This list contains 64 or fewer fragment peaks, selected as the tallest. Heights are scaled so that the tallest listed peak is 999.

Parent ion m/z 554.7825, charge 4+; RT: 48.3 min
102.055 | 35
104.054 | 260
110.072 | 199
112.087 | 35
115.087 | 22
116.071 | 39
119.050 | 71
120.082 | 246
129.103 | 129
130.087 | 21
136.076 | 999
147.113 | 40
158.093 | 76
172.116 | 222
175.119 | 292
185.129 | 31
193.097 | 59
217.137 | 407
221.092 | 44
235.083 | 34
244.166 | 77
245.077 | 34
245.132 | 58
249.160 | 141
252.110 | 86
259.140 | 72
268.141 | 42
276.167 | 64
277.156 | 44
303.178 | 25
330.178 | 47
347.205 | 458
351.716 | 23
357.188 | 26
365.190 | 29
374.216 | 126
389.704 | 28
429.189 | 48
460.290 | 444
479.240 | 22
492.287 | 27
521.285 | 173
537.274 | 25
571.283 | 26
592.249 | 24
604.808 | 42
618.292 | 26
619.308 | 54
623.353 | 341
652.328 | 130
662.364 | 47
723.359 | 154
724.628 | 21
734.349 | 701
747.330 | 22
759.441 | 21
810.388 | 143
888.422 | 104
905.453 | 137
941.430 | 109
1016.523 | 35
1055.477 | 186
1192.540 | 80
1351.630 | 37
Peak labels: 175.119 [y1 +R]; 276.167 [y2 +T]; 347.205 [y3 +A]; 460.290 [y4 +I]; 623.353 [y5 +Y]; 221.092 [b2 +YG]; 734.349 [b6]; 888.422 [b8 +PG]; 1016.523 [b9 +K]; 537.274 [b10^2 +G]; 1351.630 [b12 +YD]; 158.093 [y1-17]; 259.140 [y2-17]; 330.178 [y3-17]; 303.178 [y5-18^2]; 193.097 [a2]; 185.129 [internal IA]; 245.077 [internal ED]; 249.160 [internal LY-28]; 277.156 [internal LY]; 618.292 [internal PGKGYD]; 102.055 [imm(E)]; 112.087 [imm(R-17)]; 136.076 [imm(Y)]
Top hit: YGLREDPGKGYDELYIATR (near certain)
Calculated monoisotopic mass: 2215.0909 Da | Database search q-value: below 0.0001 | Source protein: Glutamyl-tRNA(Gln) amidotransferase subunit A (gatA, A0A0B7GXQ5) | Residues the ladder does not order: Y1-G2, L3-D6, P7-G8, Y11-D12, E13-L14
Likely co-fragmented peptide: MIINHNMSAMFAQR, charge 3, m/z 555.27; its peaks: 245.132 [b2]; 374.216 [y3]; 521.285 [y4]; 652.328 [y5]; 723.359 [b6]; 941.430 [b8]; 1055.477 [y9]; 1192.540 [y10]

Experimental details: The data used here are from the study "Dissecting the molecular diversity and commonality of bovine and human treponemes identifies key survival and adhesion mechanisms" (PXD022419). Sample details: material: cell pellet. The protease here was trypsin. Mass spectrometer: Q Exactive.